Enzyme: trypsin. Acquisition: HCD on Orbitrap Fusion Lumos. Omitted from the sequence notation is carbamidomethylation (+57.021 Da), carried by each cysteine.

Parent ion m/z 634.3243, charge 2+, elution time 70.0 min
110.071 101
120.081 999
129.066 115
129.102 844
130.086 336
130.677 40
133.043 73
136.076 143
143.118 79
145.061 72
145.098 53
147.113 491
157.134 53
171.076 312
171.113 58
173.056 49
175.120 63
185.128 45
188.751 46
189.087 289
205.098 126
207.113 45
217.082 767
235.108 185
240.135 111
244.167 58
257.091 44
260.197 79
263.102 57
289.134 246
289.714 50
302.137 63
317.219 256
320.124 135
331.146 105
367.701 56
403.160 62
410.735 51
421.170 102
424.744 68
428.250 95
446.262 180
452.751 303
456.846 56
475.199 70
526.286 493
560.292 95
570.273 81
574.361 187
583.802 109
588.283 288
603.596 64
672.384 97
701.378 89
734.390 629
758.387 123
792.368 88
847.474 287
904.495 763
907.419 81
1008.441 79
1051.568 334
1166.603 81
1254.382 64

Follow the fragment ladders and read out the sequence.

The precursor at m/z 634.3243 with charge 2+ has a neutral mass of 1266.634 Da.

y series, reading in from the C-terminus, initial value water plus a proton (19.018):
y1 147.113: +128.095 = K
y2 260.197: +113.084 = L/I
y3 317.219: +57.022 = G
y4 446.262: +129.043 = E
y5 574.361: +128.099 = K
y6 734.390: +160.029 = C(+57.02)
y7 847.474: +113.084 = L/I
y8 904.495: +57.021 = G
y9 1051.568: +147.073 = F
y10 1166.603: +115.035 = D
From the last y ion up to MH+: 101.04 = T

b-ion series, N-terminus onward, starting at 1.007 (a proton):
b2 217.082: +216.075 = possibly D + T, or E + S (order not shown)
b4 421.170: +204.088 = possibly F + G (order not shown)
b(n) 1008.441: +587.271 = residues left unassigned
Interval from the last b ion to the full peptide (MH+ less H2O): 241.19 = possibly K + L/I (order not shown)

The sequence assigned to this spectrum is TDFGLCKEGIK, and its computed mass is 1266.628 Da. Caveat: nothing in these steps tells L from I.

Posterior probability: 0.99
Assigned peaks:
imm F: 120.081
y1-H2O: 129.102
y1-NH3: 130.086
imm C(cam): 133.043
internal GL-CO: 143.118
y1: 147.113
internal GL: 171.113
a2: 189.087
internal FG: 205.098
b2: 217.082
internal DF-CO: 235.108
y2: 260.197
internal DF: 263.102
internal CK: 289.134
y3: 317.219
internal DFG: 320.124
internal GLC: 331.146
y6^2+: 367.701
b4-H2O: 403.160
b4: 421.170
y4-H2O: 428.250
y4: 446.262
y8^2+: 452.751
internal CKEG: 475.199
y9^2+: 526.286
y5: 574.361
y10^2+: 583.802
y6: 734.390
y7: 847.474
y8: 904.495
b9: 1008.441
y9: 1051.568
y10: 1166.603